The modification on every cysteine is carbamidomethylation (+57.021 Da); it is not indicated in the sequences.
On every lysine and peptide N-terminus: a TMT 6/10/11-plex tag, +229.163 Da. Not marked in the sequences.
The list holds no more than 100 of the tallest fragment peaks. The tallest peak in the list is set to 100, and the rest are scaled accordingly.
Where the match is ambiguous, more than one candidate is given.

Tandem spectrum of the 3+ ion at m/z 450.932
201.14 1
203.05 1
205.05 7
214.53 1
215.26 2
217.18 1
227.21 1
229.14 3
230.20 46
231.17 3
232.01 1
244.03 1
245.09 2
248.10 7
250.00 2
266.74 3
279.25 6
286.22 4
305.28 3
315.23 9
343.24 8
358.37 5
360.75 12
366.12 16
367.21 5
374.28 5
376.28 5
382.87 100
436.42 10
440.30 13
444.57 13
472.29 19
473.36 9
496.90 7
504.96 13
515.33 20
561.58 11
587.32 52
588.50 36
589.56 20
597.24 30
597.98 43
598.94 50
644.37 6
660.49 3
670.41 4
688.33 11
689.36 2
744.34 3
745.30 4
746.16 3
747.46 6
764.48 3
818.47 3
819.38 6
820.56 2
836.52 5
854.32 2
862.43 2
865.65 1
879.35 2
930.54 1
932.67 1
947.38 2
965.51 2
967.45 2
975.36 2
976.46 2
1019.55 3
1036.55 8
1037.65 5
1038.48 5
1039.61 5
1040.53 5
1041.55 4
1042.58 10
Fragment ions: 764.48: y4 | 382.87: y4 2+ | 879.35: y5 +D | 440.30: y5 2+ | 504.96: y6 2+ +E | 343.24: b1 +L | 472.29: b2 +E | 587.32: b3 +D | 688.33: b4 +T | 819.38: b5 +M | 515.33: y2-NH3 | 315.23: a1 | 689.36: b4 isotope | 820.56: b5 isotope
Leading candidate: LEDTMKR, confident, 99%
Modified residues: only the fixed ones | Calculated monoisotopic mass: 1349.7743 Da | Explained intensity: 35% | Bonds covered: 5 of 6 | Protein: Carnitine O-palmitoyltransferase 2, mitochondrial (Cpt2, P52825) | Residues: 57-63 | Organism: Mus musculus | Measured neutral mass: 1349.774 Da | Residues whose order the peaks leave open: K6-R7

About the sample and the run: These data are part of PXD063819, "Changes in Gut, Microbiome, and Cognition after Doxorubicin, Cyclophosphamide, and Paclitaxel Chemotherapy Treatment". The sample material stems from Mus musculus. The protease here was trypsin. For these measurements the instrument was Orbitrap Eclipse. Expect fragment mass errors of up to 0.5 m/z.